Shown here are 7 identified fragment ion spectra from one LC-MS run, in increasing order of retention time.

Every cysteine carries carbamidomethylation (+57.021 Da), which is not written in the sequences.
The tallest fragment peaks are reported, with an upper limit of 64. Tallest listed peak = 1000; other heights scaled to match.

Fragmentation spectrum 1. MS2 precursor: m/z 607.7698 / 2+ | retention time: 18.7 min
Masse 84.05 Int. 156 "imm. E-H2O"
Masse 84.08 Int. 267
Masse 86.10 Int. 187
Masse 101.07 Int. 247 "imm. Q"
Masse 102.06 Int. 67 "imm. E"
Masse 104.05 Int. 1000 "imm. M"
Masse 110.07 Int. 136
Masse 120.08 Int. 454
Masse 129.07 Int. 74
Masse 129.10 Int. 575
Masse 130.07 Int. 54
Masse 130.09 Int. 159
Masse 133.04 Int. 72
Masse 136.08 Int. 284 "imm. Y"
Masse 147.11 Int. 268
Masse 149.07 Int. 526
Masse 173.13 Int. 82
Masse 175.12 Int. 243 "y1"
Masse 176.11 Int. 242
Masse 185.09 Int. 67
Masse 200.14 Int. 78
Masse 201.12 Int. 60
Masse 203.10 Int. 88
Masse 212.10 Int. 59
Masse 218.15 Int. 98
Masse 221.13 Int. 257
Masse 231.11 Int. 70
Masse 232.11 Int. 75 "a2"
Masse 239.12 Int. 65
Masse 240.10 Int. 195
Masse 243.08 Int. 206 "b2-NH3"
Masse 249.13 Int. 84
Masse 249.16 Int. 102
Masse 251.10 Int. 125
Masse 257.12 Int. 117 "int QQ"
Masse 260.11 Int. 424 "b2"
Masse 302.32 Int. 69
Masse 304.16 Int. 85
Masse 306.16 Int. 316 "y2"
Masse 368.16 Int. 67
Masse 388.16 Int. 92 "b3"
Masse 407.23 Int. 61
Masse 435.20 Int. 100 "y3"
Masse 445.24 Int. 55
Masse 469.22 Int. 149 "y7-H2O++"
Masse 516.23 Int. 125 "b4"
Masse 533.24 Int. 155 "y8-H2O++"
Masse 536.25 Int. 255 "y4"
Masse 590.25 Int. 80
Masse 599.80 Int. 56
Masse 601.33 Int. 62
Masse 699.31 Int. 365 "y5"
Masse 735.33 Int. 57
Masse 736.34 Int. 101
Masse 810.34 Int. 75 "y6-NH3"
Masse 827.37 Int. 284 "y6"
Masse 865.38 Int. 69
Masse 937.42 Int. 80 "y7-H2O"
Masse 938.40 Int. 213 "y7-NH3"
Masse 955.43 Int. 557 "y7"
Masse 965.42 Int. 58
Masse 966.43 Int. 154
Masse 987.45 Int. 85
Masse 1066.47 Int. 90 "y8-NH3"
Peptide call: MQQQYTEMR
Chance of being right: 99%
Close rivals: none close
PTMs: none | Chemical formula: C49H79N15O17S2 | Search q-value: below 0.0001 | Residues the ladder does not order: M1-Q2

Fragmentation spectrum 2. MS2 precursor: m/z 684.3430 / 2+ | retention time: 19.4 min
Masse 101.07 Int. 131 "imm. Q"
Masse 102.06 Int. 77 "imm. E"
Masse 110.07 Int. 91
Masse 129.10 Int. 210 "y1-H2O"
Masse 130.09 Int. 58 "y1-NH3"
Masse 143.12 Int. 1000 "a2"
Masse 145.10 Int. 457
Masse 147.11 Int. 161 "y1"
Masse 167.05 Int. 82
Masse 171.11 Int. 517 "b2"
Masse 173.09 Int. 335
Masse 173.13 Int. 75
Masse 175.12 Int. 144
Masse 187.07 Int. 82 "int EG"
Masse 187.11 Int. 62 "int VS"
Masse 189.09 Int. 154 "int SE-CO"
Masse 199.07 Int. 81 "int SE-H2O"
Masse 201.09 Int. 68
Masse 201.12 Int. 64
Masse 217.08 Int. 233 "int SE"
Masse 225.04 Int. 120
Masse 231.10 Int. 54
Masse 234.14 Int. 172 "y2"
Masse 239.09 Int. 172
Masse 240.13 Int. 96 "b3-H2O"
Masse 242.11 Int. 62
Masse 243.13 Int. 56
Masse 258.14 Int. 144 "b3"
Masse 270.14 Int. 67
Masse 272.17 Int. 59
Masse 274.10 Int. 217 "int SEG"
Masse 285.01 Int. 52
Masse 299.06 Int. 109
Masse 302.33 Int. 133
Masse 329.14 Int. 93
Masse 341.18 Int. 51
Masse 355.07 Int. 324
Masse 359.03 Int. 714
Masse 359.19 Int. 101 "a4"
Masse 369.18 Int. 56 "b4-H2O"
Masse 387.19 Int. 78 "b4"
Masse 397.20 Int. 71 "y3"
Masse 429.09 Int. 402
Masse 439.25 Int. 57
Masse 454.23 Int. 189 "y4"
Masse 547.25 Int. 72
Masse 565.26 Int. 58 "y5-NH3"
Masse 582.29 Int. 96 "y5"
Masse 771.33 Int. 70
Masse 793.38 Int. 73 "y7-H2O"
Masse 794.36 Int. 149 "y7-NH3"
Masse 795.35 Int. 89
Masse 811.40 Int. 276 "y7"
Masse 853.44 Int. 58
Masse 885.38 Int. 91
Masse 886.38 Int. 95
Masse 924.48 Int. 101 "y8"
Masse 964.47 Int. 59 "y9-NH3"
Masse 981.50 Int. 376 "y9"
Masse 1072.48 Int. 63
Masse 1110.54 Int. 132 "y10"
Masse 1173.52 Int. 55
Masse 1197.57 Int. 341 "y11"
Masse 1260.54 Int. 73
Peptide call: AVSEGIQTQGYSK
Chance of being right: 99%
Close rivals: none close
PTMs: none | Chemical formula: C58H94N16O22 | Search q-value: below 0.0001 | Residues the ladder does not order: A1-V2, Q7-T8

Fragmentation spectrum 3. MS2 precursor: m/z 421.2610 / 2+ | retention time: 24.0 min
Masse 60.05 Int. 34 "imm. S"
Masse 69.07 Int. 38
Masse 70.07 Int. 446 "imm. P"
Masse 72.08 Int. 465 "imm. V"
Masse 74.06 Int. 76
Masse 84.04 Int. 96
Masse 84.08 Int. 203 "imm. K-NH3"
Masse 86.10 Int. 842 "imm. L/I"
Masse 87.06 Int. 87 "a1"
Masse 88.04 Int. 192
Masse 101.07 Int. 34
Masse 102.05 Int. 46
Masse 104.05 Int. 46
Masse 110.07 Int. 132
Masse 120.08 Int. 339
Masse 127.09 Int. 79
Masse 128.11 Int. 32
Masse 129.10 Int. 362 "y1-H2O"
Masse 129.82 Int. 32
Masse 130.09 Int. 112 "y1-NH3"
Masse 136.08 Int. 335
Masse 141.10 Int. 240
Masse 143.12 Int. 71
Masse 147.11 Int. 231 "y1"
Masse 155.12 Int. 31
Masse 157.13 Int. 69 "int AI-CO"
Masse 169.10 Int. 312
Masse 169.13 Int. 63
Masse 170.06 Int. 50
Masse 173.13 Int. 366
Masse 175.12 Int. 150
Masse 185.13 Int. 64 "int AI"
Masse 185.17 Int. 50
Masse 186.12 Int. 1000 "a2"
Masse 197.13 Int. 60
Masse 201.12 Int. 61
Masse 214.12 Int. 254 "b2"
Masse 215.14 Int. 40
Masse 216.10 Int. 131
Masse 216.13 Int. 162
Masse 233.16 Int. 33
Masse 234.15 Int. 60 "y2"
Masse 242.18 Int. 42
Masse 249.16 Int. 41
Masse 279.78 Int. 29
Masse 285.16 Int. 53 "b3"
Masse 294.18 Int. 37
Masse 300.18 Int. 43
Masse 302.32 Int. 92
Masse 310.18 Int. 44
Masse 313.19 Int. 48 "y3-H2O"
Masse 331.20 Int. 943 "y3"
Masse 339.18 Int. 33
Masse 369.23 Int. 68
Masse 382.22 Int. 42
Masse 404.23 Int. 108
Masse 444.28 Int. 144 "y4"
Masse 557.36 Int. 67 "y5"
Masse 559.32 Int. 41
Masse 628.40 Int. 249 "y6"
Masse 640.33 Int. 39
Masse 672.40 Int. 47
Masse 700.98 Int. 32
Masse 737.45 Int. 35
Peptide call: NVAIIPSK
Chance of being right: 99%
Close rivals: none close
PTMs: none | Chemical formula: C38H68N10O11 | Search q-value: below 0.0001 | Residues the ladder does not order: N1-V2

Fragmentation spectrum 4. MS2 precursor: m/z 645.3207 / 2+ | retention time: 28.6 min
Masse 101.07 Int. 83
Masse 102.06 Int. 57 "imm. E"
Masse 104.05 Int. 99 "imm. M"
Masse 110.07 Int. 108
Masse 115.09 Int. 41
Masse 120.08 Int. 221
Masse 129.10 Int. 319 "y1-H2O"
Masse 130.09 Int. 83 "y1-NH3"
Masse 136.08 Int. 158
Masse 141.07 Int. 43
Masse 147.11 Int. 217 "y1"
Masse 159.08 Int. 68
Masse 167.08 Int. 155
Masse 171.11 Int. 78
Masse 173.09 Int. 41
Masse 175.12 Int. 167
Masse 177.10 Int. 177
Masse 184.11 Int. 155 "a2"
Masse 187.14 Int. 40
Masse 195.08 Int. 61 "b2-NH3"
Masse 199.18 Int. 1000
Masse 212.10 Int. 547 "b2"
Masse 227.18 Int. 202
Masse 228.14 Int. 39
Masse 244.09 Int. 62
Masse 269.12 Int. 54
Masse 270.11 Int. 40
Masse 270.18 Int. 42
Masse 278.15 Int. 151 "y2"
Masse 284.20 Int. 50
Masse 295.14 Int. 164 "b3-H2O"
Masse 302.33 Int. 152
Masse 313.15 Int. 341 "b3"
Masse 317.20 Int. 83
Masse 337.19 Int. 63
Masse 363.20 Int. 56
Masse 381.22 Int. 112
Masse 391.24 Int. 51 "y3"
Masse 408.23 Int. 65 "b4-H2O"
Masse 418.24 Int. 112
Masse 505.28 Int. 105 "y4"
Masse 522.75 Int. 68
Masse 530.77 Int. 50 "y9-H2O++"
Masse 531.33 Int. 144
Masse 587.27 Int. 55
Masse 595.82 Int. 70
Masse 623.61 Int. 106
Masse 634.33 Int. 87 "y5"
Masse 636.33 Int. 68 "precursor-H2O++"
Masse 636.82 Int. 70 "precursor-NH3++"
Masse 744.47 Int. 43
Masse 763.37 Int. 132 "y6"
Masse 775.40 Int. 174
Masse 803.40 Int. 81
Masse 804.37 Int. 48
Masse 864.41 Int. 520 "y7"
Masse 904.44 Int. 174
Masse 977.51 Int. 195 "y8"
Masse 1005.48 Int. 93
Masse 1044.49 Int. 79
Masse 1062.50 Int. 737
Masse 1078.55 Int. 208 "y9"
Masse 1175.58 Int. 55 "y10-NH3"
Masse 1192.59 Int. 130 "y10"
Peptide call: PNTITEENLMK
Chance of being right: 90%
Close rivals: none close
PTMs: none | Chemical formula: C54H92N14O20S | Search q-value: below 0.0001 | Residues the ladder does not order: none

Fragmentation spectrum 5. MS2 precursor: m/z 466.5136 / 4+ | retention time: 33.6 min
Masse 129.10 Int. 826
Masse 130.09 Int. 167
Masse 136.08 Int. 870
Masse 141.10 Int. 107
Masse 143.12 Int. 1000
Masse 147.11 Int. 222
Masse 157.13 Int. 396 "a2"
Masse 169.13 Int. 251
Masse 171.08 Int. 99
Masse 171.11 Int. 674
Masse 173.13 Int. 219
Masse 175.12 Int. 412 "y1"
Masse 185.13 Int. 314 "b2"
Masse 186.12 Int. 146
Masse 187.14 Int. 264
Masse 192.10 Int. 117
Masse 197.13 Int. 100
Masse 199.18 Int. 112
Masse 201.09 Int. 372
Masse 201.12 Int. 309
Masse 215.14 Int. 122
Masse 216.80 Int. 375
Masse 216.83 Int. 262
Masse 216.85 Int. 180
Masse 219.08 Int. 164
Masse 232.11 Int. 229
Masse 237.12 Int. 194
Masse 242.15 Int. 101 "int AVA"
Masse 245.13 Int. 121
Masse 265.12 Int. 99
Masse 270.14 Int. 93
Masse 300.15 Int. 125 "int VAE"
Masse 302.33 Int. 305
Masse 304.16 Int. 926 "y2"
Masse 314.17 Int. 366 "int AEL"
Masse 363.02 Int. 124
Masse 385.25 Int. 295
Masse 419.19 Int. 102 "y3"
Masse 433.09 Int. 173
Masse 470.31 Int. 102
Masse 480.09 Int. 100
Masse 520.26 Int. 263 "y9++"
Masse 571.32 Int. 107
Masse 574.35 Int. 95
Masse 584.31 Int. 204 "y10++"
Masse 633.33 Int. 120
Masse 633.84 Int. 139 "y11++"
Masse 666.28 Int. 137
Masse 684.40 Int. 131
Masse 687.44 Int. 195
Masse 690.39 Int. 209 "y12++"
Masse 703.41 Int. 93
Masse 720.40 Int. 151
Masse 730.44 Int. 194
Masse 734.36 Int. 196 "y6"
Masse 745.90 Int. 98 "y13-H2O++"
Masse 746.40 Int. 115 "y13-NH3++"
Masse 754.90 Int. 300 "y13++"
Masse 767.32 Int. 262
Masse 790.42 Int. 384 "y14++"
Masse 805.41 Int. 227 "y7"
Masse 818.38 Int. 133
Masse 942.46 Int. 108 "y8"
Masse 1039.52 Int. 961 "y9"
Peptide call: IAVAELVKPHATTLDER
Chance of being right: 99%
Close rivals: none close
PTMs: none | Chemical formula: C82H139N23O26 | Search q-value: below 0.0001 | Residues the ladder does not order: I1-A2, T12-L14

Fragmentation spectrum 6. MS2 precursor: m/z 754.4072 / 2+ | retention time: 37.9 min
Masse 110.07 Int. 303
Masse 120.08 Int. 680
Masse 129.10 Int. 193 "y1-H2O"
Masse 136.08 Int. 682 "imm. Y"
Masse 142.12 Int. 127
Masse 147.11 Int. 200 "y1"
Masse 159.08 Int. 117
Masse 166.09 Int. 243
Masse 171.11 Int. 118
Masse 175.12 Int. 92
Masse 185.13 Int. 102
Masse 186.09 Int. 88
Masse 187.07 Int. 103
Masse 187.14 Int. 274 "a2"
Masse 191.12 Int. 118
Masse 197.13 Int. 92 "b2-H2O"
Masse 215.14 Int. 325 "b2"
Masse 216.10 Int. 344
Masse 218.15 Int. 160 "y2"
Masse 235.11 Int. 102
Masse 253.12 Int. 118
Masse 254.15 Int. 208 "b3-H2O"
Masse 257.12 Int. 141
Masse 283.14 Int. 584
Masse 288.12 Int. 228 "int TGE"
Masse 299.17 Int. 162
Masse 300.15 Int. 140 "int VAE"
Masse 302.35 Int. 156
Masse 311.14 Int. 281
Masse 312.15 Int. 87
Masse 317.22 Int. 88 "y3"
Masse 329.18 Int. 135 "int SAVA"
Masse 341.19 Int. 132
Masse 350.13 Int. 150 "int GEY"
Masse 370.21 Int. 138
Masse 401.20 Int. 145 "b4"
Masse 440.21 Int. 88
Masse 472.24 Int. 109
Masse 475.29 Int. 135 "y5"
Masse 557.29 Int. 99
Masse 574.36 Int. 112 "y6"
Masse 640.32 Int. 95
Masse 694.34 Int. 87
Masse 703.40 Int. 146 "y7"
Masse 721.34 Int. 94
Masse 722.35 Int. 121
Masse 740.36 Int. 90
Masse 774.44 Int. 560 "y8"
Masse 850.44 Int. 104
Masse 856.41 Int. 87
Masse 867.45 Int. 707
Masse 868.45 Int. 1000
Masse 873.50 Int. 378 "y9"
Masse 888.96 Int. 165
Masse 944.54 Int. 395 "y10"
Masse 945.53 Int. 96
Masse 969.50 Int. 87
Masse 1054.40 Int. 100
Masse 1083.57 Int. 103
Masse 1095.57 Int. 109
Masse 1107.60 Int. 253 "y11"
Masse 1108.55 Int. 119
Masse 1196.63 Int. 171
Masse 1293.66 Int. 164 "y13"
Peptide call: LTGEYAVAEVSAVAK
Chance of being right: 99%
Close rivals: none close
PTMs: none | Chemical formula: C67H110N16O23 | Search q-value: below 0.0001 | Residues the ladder does not order: L1-T2, G3-E4, S11-A12

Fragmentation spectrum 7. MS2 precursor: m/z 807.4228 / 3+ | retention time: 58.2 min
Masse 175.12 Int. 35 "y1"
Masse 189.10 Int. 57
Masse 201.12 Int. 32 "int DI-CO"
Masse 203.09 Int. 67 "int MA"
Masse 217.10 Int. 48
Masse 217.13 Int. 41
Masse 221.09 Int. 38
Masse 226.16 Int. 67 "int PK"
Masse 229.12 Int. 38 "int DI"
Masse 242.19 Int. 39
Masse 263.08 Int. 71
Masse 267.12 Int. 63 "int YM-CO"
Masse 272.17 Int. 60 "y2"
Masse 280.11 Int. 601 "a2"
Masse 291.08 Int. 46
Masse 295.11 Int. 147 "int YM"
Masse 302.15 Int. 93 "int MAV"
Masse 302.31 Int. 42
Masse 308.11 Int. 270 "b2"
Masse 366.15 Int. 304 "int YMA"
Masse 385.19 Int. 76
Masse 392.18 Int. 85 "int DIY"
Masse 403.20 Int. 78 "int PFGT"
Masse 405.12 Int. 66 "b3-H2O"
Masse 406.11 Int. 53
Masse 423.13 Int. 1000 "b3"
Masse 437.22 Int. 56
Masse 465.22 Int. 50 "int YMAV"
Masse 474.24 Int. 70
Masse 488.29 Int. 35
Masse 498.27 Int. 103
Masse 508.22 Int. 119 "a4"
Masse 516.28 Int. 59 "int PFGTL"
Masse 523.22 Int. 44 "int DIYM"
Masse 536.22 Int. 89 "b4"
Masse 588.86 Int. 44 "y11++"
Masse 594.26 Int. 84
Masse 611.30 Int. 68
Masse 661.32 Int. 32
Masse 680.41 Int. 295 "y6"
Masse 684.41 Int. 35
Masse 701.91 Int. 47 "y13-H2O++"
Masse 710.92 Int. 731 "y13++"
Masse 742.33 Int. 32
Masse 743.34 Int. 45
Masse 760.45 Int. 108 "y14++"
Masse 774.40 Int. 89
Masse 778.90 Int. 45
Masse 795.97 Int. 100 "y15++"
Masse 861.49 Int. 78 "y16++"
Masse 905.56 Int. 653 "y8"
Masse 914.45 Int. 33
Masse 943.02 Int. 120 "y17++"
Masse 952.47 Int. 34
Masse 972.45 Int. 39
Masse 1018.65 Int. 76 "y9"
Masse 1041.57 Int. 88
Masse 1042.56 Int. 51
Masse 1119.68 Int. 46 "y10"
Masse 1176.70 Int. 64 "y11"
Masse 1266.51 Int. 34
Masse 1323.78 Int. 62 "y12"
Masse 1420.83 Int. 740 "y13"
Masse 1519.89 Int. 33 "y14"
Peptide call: CFDIYMAVPFGTLPKPPTLPR
Chance of being right: 99%
Close rivals: none close
PTMs: only the fixed ones | Chemical formula: C114H174N26O28S2 | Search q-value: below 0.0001 | Residues the ladder does not order: C1-F2, P14-K15, P16-L19

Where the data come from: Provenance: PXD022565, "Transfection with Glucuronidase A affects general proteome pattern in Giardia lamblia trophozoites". Species: Giardia duodenalis assemblage B. Trophozoite pellets lysed in 8 M urea, reduced, alkylated, acetone precipitated, trypsin digested; 500 ng injected in triplicate on EASY-nLC 1000 C18 60 min gradient, Q Exactive HF, top-15 data-dependent acquisition. The sample: strain: WBC6; material: trophozoites; genotype: wild type (untransfected); medium: modified TYI-S-33. The sample was digested using trypsin. The mass spectrometer used was Q Exactive HF, with HCD as the fragmentation method.